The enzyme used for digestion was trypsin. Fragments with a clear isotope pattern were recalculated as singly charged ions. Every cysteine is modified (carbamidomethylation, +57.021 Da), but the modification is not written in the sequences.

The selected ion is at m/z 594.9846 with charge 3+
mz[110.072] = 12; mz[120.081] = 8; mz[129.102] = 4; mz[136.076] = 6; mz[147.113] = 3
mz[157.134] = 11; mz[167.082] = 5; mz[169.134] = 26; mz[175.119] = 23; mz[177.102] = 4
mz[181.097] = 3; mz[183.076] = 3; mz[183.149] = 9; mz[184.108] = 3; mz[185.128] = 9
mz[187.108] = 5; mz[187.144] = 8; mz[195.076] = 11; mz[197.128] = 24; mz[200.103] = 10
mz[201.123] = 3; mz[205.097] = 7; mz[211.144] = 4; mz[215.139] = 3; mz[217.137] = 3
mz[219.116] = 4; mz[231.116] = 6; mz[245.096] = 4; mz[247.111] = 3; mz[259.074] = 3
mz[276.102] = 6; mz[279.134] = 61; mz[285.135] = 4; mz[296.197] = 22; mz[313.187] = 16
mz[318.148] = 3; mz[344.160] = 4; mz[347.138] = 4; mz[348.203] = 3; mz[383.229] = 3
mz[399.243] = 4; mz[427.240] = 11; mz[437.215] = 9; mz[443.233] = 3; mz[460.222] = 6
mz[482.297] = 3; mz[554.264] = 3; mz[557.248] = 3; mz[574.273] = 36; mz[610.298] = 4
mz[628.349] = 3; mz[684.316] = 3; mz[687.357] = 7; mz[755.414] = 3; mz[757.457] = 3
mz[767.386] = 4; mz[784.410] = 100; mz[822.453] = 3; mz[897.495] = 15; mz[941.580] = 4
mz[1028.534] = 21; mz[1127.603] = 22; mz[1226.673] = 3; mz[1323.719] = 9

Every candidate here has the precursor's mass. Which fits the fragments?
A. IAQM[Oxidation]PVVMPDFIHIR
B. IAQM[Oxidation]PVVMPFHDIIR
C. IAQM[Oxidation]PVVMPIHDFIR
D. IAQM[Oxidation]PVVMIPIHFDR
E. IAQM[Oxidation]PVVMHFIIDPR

D, IAQM[Oxidation]PVVMIPIHFDR. Matched b and y ions stand at 10 for A, 10 for B, 11 for C, 14 for D and 10 for E.

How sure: near certain
What each peak is:
784.410	y6
574.273	y4
169.134	int. PV-CO
197.128	int. PV
175.119	y1
296.197	int. PVV
1127.603	y9
1028.534	y8
313.187	b3
897.495	y7
110.072	imm(H)
427.240	int. PVVM
157.134	a2
200.103	int. AQ
185.128	b2
437.215	y3
1323.719	y11
183.149	int. IP-CO
120.081	imm(F)
687.357	y5
460.222	b4
276.102	int. QM[Oxidation]
231.116	int. VM
347.138	int. AQM[Oxidation]
767.386	y6-NH3
610.298	int. PIHFD
285.135	int. HF
211.144	int. IP
245.096	int. M[Oxidation]P
1226.673	y10
755.414	b7
557.248	y4-NH3
822.453	b8-CH4SO
348.203	int. PIH
443.233	int. M[Oxidation]PVV